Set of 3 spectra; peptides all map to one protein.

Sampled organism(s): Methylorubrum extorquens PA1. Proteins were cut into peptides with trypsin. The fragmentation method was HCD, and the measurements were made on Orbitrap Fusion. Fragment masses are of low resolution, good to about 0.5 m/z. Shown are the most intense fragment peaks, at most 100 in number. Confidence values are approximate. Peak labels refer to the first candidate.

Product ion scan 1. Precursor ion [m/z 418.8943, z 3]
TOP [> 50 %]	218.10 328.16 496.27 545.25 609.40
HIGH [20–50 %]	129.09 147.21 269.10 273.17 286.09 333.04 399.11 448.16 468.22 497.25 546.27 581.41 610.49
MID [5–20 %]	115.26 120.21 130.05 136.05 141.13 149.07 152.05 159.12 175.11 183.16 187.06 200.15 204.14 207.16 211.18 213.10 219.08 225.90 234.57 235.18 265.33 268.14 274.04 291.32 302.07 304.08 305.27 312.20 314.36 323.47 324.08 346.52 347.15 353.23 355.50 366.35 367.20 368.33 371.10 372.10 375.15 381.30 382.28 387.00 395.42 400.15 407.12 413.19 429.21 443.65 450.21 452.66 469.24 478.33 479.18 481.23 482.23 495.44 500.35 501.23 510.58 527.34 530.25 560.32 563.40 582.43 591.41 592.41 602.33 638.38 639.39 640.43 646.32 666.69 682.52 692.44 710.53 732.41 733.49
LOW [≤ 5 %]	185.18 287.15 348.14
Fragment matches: [(147.21, "y1 +K"), (218.10, "y2 +A"), (333.04, "y3 +D"), (448.16, "y4 +D"), (545.25, "y5 +P"), (273.17, "y5++"), (646.32, "y6 +T"), (563.40, "y10++"), (286.09, "b2 +ER"), (496.27, "b4 +PL"), (609.40, "b5 +L"), (129.09, "y1-H2O"), (200.15, "y2-H2O"), (268.14, "b2-H2O"), (269.10, "b2-NH3"), (468.22, "a4"), (413.19, "precursor-H2O+++"), (497.25, "b4 M+1"), (546.27, "y5 M+1"), (610.49, "b5 M+1")]
Assignment: ERPLLTPDDAK
Estimated probability: 99%
Lower-ranked matches: none in contention

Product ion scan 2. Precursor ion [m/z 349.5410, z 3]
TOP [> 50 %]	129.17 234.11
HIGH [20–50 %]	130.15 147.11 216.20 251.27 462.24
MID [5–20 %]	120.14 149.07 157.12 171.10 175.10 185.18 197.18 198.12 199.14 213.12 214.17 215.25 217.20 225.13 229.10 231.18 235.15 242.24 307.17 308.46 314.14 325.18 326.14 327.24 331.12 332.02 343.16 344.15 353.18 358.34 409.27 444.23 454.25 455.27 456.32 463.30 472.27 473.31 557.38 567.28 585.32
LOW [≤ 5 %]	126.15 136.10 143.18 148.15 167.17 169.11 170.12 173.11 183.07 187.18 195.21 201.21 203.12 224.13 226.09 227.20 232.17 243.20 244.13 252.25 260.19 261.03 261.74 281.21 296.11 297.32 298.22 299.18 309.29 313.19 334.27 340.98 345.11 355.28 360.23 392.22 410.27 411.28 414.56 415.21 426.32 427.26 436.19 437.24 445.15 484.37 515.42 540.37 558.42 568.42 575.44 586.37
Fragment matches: [(147.11, "y1 +K"), (234.11, "y2 +S"), (175.10, "y3++ +D"), (462.24, "y4 +L"), (242.24, "b2 +KL"), (343.16, "b3 +T"), (472.27, "b4 +E"), (585.32, "b5 +I"), (129.17, "y1-H2O"), (331.12, "y3-H2O"), (454.25, "b4-H2O"), (444.23, "y4-H2O or a4"), (463.30, "y4 M+1"), (586.37, "b5 M+1")]
Assignment: KLTEILDSK
Estimated probability: 99%
Lower-ranked matches: none in contention

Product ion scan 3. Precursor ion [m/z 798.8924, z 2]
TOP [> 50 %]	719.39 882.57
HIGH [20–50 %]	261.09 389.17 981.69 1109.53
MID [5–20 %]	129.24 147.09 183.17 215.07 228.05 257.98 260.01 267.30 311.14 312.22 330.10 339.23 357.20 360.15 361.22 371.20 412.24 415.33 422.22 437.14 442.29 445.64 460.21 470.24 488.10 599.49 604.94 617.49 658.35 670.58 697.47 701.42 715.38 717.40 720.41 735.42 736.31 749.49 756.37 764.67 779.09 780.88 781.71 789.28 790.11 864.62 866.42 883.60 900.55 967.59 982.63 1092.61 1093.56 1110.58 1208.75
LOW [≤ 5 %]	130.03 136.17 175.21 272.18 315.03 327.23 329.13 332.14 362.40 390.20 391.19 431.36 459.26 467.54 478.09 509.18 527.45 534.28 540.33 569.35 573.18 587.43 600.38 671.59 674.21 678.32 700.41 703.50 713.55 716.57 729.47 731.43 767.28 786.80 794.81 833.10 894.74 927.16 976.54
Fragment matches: [(147.09, "y1 +K"), (391.19, "y3 +LM"), (719.39, "y7"), (360.15, "y7++"), (882.57, "y8 +Y"), (981.69, "y9 +V"), (1109.53, "y10 +Q"), (1208.75, "y11 +V"), (604.94, "y11++"), (260.01, "b3 +GAM"), (389.17, "b4 +E"), (488.10, "b5 +V"), (715.38, "b7 +QV"), (261.09, "y2-NH3"), (701.42, "y7-H2O"), (1092.61, "y10-NH3"), (371.20, "b4-H2O"), (470.24, "b5-H2O"), (697.47, "b7-H2O"), (361.22, "a4"), (129.24, "b2 or y1-H2O"), (136.17, "immonium Y"), (390.20, "b4 M+1"), (720.41, "y7 M+1"), (883.60, "y8 M+1"), (982.63, "y9 M+1"), (1093.56, "y10-NH3 M+1"), (1110.58, "y10 M+1")]
Assignment: GAMEVQVYPGSSLMK
Estimated probability: 99%
Lower-ranked matches: none in contention

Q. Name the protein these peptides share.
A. C4-dicarboxylate ABC transporter (dctP, A0A1S1P477).

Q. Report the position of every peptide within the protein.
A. GAMEVQVYPGSSLMK (66-80), KLTEILDSK (136-144), ERPLLTPDDAK (162-172).

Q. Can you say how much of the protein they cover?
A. Residues covered: 35; residues in the protein: 340; coverage: 10%.